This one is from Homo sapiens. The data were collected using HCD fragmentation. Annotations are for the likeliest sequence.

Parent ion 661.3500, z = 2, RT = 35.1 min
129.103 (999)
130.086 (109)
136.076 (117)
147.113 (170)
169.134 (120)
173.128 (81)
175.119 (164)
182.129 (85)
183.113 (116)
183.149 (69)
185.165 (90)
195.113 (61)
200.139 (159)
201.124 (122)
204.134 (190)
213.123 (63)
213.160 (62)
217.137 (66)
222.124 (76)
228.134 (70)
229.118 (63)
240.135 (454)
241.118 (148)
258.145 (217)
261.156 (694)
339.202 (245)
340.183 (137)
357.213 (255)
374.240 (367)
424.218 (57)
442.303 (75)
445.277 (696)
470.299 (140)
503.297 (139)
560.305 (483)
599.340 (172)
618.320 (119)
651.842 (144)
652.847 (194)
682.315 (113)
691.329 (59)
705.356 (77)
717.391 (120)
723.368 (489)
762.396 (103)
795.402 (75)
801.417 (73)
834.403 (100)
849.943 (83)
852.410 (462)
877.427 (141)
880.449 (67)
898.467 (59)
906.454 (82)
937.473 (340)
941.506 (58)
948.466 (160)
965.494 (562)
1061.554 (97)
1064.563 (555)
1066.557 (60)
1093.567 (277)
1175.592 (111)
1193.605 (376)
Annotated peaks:
* 147.113 = y1+
* 204.134 = y2+
* 261.156 = y3+
* 374.240 = y4+
* 445.277 = y5+
* 560.305 = y6+
* 723.368 = y7+
* 852.410 = y8+
* 965.494 = y9+
* 1064.563 = y10+
* 1193.605 = y11+
* 258.145 = b2+
* 357.213 = b3+
* 470.299 = b4+
* 599.340 = b5+
* 877.427 = b7+
* 948.466 = b8+
* 1061.554 = b9+
* 1175.592 = b11+
* 129.103 = y1-H2O+
* 130.086 = y1-NH3+
* 834.403 = y8-H2O+
* 240.135 = b2-H2O+
* 241.118 = b2-NH3+
* 339.202 = b3-H2O+
* 340.183 = b3-NH3+
* 442.303 = a4+
* 652.847 = parent-NH3++
* 185.165 = int(VL-CO)
* 201.124 = int(EV-CO)
* 213.160 = int(VL)
* 228.134 = int(IGG)
* 229.118 = int(EV)
* 136.076 = immonium Y
Suggested sequence: KEVLEYN[Deamidated]AIGGK (high, 90%)
PTMs: deamidation on N7
Monoisotopic mass: 1320.6925 Da
Matched intensity: 75%
Protein: Farnesyl pyrophosphate synthase (FDPS, P14324)
Taxon: Homo sapiens
Neutral mass: 1320.685 Da
Order not shown by the fragments: none